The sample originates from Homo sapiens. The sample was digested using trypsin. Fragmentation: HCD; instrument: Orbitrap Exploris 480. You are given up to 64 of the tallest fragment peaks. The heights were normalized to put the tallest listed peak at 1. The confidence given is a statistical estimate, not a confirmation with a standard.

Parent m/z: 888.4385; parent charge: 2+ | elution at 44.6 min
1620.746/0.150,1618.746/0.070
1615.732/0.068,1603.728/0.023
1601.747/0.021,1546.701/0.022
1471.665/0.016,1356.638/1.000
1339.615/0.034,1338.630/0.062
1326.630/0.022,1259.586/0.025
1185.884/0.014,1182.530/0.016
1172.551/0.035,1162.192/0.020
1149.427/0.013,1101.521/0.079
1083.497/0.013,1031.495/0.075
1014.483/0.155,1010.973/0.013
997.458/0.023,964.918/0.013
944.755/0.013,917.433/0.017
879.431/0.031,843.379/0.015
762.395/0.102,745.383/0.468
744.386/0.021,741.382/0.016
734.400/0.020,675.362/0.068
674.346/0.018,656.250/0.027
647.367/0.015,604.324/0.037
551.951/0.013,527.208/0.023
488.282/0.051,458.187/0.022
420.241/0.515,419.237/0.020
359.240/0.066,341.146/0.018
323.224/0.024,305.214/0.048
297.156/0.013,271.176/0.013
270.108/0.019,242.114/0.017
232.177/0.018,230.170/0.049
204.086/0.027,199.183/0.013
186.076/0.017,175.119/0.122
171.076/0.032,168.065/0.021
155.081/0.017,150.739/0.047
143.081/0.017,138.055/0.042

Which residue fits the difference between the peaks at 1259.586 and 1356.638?
Observed difference: 97.052. Matching residue: proline (P). Residue mass: 97.053.

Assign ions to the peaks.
[(175.119, "y1 +R"), (359.240, "y3 +AI"), (488.282, "y4 +Q[Deamidated]"), (674.346, "y6 +GE"), (745.383, "y7 +A"), (917.433, "y9 +GD"), (1014.483, "y10 +P"), (1101.521, "y11 +S"), (1172.551, "y12 +A"), (1259.586, "y13 +S"), (1356.638, "y14 +P"), (420.241, "b1 +[TMTpro]-D"), (604.324, "b3 +PS"), (675.362, "b4 +A"), (762.395, "b5 +S"), (1031.495, "b8 +PGD"), (1601.747, "b14"), (271.176, "y2-17"), (843.379, "y8-17"), (997.458, "y10-17"), (1083.497, "y11-18"), (1338.630, "y14-18"), (1339.615, "y14-17"), (744.386, "b5-18"), (647.367, "a4"), (734.400, "a5"), (879.431, "prec-18(2+)"), (155.081, "internal-PG"), (242.114, "internal-SPG"), (270.108, "internal-PGD"), (341.146, "internal-PGDA"), (527.208, "internal-PGDAGE"), (305.214, "whole tag")]

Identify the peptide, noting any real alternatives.
[TMTpro]-DPSASPGDAGEQ[Deamidated]AIR
Probability correct: 99%

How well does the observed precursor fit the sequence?
Against the calculated m/z of 888.4402, the error is -1.9 ppm.

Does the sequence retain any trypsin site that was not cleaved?
Count: 0.

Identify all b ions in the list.
b1, b3, b4, b5, b8 and b14.